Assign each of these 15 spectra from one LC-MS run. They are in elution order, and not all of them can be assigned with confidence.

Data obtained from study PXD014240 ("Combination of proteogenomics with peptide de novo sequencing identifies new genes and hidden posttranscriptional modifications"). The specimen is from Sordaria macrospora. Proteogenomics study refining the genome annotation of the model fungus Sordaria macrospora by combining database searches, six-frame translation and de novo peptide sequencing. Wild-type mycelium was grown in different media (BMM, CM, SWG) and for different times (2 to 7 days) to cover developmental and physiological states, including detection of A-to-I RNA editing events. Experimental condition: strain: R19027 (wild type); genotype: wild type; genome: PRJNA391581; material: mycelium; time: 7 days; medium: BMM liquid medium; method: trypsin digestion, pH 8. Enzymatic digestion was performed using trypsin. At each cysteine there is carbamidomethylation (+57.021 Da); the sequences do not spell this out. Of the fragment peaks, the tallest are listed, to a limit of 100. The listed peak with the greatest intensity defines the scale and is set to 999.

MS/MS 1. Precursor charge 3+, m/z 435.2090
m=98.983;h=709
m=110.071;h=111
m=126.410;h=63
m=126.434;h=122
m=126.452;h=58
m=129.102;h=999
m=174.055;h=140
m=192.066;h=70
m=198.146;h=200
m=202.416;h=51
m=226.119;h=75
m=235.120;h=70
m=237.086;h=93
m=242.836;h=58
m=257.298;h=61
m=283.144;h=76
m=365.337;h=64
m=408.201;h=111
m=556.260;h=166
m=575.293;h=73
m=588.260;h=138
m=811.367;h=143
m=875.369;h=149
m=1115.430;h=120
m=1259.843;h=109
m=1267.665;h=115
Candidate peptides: unassigned

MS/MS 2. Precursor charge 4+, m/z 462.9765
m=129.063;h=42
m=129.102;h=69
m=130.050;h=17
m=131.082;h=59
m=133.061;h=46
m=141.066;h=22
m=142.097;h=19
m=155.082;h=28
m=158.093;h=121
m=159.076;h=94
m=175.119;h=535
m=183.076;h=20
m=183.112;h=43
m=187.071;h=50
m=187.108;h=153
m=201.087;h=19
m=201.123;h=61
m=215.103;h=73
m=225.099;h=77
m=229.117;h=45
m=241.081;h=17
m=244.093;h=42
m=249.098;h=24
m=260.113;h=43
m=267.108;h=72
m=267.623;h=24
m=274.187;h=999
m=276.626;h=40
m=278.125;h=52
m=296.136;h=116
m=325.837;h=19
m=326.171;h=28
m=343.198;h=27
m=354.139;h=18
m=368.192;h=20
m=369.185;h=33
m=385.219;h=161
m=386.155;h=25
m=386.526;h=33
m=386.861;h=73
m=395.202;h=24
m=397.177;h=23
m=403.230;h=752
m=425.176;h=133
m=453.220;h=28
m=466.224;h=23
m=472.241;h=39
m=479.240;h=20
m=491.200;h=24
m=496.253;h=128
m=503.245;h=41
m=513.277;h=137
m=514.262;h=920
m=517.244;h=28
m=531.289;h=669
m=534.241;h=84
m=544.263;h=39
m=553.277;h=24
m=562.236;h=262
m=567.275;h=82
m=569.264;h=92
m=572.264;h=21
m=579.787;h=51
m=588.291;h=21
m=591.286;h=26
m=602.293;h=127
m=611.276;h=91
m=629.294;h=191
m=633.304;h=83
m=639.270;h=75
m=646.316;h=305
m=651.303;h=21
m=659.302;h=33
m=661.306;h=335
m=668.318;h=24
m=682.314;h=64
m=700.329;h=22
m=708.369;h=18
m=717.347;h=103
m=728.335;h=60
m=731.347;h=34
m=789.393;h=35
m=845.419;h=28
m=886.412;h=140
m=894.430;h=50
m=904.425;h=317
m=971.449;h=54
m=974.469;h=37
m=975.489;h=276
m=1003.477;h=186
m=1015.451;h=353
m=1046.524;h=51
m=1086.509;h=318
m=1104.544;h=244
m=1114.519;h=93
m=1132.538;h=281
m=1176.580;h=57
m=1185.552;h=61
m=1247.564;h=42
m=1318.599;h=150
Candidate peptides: unidentified

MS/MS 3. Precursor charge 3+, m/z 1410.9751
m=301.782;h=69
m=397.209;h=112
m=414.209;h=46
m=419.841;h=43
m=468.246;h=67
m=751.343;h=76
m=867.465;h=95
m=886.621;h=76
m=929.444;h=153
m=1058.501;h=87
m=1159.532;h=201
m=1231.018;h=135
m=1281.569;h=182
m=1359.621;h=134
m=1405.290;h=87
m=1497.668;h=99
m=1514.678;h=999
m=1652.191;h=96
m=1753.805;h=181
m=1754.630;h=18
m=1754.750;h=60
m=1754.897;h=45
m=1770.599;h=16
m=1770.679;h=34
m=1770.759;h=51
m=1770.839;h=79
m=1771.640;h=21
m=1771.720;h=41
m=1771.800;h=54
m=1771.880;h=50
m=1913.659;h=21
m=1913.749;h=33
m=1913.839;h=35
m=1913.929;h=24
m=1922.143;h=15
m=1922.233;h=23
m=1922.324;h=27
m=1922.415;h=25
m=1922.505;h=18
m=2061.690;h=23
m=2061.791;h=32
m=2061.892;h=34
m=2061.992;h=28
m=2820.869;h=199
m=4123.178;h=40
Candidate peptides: no confident match

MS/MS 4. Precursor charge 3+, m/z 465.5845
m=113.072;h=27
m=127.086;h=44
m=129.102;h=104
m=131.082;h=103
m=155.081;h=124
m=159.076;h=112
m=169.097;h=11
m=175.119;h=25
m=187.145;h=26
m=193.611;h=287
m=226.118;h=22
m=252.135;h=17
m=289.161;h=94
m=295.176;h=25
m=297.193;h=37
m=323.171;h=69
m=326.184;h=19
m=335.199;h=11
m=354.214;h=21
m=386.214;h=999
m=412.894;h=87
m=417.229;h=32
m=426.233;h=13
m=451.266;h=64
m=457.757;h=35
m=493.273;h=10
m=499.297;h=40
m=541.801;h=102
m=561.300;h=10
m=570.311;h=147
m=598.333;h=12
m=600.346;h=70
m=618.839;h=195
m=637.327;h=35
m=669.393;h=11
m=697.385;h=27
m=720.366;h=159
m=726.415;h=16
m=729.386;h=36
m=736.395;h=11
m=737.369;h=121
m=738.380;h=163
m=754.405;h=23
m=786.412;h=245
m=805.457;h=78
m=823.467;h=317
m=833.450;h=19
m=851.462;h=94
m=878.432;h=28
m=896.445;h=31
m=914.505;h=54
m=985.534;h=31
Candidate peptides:
1) TGKLQSNTNIYR: low, 40%
Matched peaks: 175.119 = y1, 451.266 = y3, 618.839 = y10^2, 412.894 = y10^3, 159.076 = b2, 729.386 = b7, 131.082 = a2

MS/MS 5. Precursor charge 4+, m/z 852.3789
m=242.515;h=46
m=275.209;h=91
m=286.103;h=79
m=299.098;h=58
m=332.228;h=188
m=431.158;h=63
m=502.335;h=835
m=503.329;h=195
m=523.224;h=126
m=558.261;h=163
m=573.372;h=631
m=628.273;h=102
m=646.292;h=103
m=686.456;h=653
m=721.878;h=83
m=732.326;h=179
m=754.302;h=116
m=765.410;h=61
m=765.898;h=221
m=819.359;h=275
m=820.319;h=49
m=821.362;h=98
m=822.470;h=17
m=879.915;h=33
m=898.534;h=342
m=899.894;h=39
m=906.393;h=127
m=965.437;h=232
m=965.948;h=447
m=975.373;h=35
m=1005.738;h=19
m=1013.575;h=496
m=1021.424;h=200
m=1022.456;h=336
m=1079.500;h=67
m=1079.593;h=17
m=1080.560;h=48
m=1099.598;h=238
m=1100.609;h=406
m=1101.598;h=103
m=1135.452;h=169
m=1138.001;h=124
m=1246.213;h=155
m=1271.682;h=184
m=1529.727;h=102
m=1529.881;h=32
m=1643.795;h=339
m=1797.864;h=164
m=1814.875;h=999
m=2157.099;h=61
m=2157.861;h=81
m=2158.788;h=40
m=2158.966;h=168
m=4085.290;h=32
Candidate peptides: no reliable match

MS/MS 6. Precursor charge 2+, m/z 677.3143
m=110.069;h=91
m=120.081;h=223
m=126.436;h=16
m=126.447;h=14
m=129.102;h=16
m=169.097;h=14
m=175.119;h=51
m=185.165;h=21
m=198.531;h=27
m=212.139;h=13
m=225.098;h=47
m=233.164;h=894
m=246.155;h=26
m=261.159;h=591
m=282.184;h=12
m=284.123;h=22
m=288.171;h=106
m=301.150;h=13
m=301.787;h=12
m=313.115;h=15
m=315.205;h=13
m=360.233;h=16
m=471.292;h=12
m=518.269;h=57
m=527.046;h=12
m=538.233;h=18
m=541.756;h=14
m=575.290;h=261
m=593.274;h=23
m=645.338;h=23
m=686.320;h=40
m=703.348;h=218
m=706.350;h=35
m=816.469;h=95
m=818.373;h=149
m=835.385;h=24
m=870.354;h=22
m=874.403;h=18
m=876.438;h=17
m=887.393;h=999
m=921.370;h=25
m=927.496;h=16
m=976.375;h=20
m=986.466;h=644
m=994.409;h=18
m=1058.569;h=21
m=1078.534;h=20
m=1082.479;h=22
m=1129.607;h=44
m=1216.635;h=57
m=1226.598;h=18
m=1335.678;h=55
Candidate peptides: not identified

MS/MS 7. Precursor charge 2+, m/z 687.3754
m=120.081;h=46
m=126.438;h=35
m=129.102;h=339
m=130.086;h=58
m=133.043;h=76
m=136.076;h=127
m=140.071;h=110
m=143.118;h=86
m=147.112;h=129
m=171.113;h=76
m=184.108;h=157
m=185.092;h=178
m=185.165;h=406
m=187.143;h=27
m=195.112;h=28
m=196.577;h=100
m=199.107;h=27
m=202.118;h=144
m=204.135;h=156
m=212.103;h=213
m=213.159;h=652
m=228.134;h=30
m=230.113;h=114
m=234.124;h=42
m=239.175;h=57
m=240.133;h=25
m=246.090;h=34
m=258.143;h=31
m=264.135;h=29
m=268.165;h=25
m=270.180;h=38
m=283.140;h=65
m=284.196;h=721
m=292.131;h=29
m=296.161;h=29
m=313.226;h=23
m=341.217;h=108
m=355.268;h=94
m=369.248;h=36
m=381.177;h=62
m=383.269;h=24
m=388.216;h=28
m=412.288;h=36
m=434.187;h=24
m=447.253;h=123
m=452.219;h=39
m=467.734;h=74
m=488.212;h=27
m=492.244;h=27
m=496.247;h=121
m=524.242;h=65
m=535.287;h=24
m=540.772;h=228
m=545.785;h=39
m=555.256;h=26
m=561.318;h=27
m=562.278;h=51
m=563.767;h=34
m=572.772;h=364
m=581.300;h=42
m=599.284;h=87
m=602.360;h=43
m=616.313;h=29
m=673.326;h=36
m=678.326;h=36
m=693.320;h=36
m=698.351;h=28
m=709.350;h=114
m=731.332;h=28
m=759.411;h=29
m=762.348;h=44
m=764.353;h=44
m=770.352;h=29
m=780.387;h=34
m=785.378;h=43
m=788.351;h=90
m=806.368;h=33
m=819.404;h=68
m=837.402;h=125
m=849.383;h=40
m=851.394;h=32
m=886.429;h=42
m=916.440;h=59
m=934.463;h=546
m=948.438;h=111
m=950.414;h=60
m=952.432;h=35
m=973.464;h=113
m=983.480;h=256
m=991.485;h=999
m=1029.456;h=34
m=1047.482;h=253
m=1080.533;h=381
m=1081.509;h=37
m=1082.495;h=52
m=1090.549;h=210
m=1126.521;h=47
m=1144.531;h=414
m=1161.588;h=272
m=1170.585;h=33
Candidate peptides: none found
Several fragments fit a peptide of similar m/z: QTPPTSYFASM[Oxidation]K/2 at m/z 687.32, with 147.112 = y1, 230.113 = b2, 381.177 = y3, 452.219 = y4, 599.284 = y5, 762.348 = y6, 849.383 = y7, 1047.482 = y9, 1144.531 = y10

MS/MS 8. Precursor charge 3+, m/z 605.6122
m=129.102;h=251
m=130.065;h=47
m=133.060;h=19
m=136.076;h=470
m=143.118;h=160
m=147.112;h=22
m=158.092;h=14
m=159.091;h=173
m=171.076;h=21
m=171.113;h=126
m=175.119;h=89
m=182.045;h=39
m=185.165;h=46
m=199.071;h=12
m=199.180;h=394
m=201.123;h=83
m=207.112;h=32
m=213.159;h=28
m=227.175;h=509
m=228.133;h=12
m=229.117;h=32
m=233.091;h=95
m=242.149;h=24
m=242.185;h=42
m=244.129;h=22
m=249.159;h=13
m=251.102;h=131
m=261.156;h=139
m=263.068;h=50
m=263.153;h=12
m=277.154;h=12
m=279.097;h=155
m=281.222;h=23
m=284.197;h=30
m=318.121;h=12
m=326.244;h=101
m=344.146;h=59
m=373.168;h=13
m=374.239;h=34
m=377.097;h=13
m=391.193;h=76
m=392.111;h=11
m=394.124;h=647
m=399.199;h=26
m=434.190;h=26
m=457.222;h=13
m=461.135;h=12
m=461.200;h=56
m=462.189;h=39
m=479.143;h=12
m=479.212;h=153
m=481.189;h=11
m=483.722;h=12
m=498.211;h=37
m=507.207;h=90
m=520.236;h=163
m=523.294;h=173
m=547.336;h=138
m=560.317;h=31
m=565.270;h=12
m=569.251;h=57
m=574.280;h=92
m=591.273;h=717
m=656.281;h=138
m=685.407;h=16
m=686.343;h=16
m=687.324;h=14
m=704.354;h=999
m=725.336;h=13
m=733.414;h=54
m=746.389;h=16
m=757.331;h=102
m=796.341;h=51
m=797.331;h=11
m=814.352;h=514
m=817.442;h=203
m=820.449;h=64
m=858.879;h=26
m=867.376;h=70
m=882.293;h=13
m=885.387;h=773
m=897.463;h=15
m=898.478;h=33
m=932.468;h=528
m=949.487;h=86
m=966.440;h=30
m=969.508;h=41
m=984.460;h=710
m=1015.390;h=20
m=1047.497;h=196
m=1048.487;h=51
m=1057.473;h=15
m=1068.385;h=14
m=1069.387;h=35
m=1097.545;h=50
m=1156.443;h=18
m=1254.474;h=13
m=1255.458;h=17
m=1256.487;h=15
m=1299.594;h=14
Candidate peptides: unidentified

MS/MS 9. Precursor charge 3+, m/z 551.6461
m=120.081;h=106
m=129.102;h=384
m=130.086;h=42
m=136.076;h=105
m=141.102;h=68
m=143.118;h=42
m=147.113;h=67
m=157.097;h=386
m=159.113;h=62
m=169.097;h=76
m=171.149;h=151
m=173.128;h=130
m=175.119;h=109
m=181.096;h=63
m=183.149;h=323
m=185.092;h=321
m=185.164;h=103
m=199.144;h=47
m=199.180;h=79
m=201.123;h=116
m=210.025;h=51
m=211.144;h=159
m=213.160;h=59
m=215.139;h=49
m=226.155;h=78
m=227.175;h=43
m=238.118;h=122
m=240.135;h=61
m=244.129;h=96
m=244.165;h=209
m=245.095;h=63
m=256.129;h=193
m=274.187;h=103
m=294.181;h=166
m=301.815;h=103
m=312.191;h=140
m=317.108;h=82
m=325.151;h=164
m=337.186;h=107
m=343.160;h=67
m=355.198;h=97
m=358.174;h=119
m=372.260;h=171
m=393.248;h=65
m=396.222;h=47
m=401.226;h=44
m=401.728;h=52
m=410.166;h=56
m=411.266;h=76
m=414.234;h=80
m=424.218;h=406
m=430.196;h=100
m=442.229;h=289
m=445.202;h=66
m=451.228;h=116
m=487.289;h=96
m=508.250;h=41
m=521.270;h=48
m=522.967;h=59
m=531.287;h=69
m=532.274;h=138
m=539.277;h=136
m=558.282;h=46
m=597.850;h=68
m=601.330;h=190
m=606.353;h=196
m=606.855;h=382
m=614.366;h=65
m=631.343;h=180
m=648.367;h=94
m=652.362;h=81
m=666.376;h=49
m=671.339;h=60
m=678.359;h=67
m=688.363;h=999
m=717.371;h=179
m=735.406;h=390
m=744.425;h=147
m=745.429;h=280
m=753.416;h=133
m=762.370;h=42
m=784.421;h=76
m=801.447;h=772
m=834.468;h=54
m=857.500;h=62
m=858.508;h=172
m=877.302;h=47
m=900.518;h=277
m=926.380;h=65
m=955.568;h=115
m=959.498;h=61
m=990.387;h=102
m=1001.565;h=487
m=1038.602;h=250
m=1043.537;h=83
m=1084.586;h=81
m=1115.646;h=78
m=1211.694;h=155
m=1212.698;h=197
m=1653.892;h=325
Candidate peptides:
1) KMVEISIVESKVYK: very low, 35%
Matched peaks: 147.113 = y1, 753.416 = y6, 601.330 = b5, 688.363 = b6, 801.447 = b7, 401.226 = b7^2, 900.518 = b8, 129.102 = y1-H2O, 130.086 = y1-NH3, 606.353 = y5-H2O, 735.406 = y6-H2O, 834.468 = y7-H2O, 671.339 = b6-NH3, 784.421 = b7-NH3, 136.076 = immonium Y

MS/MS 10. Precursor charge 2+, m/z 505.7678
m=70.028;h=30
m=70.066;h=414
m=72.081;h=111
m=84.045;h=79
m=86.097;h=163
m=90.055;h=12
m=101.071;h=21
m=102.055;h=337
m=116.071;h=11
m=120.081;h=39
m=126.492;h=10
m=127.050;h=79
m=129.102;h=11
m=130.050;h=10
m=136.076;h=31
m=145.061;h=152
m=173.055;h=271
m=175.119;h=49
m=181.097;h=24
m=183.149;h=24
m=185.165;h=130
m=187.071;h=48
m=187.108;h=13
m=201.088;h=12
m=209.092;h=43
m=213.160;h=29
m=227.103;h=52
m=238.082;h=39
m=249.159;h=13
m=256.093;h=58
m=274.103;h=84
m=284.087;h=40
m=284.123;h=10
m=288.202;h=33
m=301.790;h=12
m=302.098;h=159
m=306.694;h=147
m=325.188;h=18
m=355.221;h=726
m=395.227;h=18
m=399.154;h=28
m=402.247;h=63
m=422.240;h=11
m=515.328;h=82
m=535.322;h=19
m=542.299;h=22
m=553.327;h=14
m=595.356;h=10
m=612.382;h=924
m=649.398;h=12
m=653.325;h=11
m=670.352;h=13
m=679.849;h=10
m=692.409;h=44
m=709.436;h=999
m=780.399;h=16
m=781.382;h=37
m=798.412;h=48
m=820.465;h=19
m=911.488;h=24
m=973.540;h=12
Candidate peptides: not identified

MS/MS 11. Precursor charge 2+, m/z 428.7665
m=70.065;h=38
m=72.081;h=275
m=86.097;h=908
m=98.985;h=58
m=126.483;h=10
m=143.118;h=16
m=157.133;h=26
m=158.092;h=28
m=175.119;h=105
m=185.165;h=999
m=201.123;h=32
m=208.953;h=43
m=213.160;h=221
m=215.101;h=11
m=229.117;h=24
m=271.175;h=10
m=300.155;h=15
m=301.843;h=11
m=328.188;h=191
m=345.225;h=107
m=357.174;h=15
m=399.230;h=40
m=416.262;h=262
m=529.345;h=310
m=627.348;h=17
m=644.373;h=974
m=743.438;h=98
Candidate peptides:
1) IDVLLQR: moderate, 75%
Matched peaks: 175.119 = y1, 416.262 = y3, 529.345 = y4, 743.438 = y6, 229.117 = b2, 328.188 = b3, 158.092 = y1-NH3, 399.230 = y3-NH3, 201.123 = a2, 185.165 = internal VL-CO, 213.160 = internal VL, 215.101 = internal DV, 72.081 = immonium V, 86.097 = immonium L/I

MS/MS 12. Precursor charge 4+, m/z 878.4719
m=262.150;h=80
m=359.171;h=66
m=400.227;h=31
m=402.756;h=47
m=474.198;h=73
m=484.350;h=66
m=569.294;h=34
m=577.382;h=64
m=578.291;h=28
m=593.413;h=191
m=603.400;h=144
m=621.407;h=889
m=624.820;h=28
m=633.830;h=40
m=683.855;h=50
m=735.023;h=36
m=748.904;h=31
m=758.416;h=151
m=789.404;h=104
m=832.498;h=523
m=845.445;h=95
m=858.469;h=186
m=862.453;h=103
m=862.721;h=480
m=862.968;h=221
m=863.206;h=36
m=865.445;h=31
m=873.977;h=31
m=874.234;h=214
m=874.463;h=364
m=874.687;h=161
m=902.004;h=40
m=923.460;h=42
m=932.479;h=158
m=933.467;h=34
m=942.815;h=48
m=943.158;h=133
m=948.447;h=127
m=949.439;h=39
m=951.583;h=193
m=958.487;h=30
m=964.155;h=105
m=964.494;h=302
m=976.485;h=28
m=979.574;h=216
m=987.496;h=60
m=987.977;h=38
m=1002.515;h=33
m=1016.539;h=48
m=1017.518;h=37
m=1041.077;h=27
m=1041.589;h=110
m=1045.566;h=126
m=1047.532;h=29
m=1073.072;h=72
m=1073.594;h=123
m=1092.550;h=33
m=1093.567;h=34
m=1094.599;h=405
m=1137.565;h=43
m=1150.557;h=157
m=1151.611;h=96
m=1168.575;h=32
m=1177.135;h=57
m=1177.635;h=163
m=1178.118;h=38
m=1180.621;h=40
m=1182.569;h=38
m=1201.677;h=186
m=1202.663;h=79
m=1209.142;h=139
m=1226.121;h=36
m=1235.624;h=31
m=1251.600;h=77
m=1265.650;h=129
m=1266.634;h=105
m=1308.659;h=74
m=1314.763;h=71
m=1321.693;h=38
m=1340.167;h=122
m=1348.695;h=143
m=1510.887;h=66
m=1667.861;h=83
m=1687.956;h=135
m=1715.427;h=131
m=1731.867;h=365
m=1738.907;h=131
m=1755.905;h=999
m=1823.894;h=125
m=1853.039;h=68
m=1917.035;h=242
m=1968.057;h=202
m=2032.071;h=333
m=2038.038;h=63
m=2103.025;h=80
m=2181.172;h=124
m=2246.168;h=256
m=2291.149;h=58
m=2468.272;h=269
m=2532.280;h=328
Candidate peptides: unidentified

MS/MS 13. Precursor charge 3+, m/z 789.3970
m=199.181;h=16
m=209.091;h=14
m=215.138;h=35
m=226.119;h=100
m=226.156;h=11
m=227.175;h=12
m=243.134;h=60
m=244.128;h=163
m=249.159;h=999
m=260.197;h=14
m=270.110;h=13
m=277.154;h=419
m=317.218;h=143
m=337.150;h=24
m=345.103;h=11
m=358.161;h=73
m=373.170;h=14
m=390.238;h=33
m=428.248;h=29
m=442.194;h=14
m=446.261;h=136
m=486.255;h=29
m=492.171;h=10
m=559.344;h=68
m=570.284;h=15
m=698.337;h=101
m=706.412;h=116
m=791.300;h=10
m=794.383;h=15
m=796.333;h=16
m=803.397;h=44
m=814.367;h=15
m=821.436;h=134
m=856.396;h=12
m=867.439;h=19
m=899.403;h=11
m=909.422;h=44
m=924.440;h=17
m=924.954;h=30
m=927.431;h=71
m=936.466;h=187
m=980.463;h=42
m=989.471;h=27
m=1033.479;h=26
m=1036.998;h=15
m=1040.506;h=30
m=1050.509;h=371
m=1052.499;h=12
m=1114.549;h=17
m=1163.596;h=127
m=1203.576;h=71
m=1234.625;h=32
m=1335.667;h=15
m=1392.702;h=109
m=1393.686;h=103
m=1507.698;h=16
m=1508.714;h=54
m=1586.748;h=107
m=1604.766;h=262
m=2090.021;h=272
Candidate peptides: unidentified

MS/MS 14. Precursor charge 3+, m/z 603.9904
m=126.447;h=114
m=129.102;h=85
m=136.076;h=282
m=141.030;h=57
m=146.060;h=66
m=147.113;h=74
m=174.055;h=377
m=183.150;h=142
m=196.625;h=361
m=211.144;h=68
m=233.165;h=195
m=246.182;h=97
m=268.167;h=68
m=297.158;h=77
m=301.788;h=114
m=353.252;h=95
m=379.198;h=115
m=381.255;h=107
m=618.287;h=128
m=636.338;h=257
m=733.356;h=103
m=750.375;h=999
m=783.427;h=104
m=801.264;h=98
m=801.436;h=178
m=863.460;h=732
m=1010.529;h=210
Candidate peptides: no peptide assigned

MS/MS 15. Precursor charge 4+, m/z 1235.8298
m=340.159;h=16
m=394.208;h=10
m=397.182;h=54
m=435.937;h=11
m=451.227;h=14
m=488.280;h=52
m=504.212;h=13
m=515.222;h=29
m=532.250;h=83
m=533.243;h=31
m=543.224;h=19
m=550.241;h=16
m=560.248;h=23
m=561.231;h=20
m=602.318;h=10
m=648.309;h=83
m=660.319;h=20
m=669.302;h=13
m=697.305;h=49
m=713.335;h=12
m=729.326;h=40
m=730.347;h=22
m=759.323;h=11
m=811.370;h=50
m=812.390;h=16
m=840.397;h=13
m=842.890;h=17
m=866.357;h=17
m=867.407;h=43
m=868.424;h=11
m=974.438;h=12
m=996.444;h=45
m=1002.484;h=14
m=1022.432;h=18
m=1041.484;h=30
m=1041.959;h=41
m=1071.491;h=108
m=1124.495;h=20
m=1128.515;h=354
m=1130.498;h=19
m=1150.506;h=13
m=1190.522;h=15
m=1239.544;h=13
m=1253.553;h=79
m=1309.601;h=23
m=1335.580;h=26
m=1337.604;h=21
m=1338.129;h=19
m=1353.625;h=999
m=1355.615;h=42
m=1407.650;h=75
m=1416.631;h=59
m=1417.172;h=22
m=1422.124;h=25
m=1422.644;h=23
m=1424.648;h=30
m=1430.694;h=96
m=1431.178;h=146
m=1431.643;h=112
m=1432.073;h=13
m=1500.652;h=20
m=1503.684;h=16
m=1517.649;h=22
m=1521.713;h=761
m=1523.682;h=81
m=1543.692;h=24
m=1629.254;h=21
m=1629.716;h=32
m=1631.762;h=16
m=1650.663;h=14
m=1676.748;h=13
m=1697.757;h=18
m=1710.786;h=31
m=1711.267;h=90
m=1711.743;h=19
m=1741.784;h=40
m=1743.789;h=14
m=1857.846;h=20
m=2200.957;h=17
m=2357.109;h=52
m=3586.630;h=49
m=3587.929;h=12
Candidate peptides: no peptide assigned